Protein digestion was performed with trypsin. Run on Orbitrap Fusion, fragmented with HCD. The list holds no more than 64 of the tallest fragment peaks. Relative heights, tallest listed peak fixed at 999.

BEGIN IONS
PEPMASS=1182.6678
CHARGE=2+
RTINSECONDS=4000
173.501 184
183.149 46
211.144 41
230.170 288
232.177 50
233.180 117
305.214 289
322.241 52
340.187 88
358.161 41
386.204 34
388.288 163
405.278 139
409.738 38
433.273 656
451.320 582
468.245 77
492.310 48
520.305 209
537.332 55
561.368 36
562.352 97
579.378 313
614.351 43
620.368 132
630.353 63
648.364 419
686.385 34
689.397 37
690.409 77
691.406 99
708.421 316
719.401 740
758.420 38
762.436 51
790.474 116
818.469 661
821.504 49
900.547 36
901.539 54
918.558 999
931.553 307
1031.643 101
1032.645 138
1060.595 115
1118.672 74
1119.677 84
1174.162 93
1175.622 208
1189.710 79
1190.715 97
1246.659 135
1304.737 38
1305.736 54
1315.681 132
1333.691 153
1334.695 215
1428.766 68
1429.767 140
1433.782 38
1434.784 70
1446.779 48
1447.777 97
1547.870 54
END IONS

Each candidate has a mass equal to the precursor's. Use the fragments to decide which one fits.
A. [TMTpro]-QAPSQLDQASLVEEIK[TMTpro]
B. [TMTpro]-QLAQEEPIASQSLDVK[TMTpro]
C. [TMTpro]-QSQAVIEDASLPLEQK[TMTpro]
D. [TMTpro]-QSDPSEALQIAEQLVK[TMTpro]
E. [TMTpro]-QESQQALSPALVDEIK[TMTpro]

C. Matches (b and y ions) = 2 for A, 2 for B, 21 for C, 3 for D and 2 for E.

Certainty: 99%
Annotation:
451.320  y1
579.378  y2
708.421  y3
821.504  y4
918.558  y5
1031.643  y6
1118.672  y7
1189.710  y8
1304.737  y9
1433.782  y10
433.273  b1
520.305  b2
648.364  b3
719.401  b4
818.469  b5
931.553  b6
1060.595  b7
1175.622  b8
1246.659  b9
1333.691  b10
1446.779  b11
561.368  y2-H2O
562.352  y2-NH3
690.409  y3-H2O
900.547  y5-H2O
901.539  y5-NH3
630.353  b3-H2O
1315.681  b10-H2O
1428.766  b11-H2O
405.278  a1
492.310  a2
620.368  a3
691.406  a4
790.474  a5
1174.162  precursor-NH3²⁺
183.149  internal LP-CO
211.144  internal LP
340.187  internal PLE
358.161  internal IED
386.204  internal SQAV
468.245  internal PLEQ
305.214  tag ion
1119.677  y7+i
1190.715  y8+i
1305.736  y9+i
1334.695  b10+i